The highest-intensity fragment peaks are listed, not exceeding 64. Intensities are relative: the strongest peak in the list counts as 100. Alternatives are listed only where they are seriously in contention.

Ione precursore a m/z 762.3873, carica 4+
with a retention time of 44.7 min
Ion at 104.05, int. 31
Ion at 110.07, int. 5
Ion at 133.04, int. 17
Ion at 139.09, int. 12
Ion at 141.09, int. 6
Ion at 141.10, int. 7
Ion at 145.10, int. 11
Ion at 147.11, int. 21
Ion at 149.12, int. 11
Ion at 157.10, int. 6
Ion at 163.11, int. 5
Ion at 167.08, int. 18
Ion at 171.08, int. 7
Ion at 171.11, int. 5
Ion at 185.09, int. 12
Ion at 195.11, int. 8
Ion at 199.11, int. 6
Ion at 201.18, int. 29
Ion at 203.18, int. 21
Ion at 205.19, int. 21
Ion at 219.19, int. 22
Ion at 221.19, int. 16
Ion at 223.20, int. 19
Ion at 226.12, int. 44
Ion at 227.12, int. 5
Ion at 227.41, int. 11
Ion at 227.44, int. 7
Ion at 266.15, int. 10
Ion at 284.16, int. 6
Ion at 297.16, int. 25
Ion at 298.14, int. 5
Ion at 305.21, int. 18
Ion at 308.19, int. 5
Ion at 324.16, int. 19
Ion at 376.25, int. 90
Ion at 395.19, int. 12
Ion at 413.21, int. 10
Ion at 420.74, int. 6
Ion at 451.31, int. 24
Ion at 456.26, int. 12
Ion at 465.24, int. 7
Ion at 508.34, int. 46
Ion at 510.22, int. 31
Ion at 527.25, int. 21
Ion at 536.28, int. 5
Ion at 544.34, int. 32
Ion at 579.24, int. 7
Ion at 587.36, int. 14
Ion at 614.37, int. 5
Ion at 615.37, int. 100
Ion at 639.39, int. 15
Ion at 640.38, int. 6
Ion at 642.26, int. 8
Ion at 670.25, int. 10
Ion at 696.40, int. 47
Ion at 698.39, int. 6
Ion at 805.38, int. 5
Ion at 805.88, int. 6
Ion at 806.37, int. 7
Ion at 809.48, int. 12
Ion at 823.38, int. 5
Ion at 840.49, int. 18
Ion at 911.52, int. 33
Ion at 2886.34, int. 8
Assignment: [iTRAQ8plex]-APAAPQAPSVENPPEADC[Carbamidomethyl]MLGMGK[iTRAQ8plex]
Assignment confidence: 0.90
Error: +0.6 ppm
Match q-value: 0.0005
Protein: Plasminogen (PLG, A0A452E7A0)
Protein positions: 471-494
Neutral mass: 3045.520 Da
Fragment assignments: 615.37 = b4 | 376.25 = b1 | 696.40 = y4 | 508.34 = y2 | 226.12 = internal PQ | 911.52 = b7 | 544.34 = b3 | 104.05 = M immonium | 297.16 = internal APQ | 451.31 = y1 | 840.49 = b6 | 167.08 = internal PS-H2O | 133.04 = C(cam) immonium | 809.48 = y5 | 185.09 = internal PS | 395.19 = internal PPEA | 266.15 = internal PSV-H2O | 195.11 = internal PP | 465.24 = internal PAAPQ | 805.88 = y12^2 M+1 | 157.10 = internal PS-CO | 284.16 = internal PSV | 536.28 = internal PAAPQA | 171.11 = internal LG | 805.38 = y12^2 | 227.12 = internal PQ M+1

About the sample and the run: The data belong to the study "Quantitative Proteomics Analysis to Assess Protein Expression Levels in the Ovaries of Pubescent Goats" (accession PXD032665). Sample: Capra hircus. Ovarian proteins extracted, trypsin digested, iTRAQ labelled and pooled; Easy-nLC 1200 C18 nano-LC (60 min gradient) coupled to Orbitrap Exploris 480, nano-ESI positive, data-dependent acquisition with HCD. Enzyme used for proteolysis: trypsin.